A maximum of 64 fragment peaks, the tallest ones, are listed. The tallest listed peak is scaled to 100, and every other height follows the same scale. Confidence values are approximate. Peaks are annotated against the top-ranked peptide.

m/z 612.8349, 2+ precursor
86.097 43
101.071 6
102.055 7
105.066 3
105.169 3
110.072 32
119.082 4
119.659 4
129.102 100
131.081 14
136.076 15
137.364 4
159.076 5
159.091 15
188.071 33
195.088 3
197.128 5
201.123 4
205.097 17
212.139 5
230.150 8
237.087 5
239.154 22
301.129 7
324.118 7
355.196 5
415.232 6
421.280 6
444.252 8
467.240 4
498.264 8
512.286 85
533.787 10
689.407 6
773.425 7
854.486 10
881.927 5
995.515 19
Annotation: 512.286 -> y4, 86.097 -> imm. L/I, 995.515 -> y8, 205.097 -> y1, 159.091 -> imm. W, 498.264 -> y8(2+), 230.150 -> b2, 102.055 -> imm. E, 415.232 -> y3, 212.139 -> b2-H2O, 355.196 -> int(PEK)
Putative IDs:
* KTPEKEPPLW (confidence 0.90)
Formula: C58H89N13O16
Theoretical neutral mass: 1223.6550 Da
Intensity explained: 40%
Cleavages seen: 4 of 9
Precursor neutral mass: 1223.655 Da

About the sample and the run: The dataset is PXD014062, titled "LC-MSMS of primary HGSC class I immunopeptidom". Source species: Homo sapiens. The workflow contained no protease digestion step. Recorded on Q Exactive HF.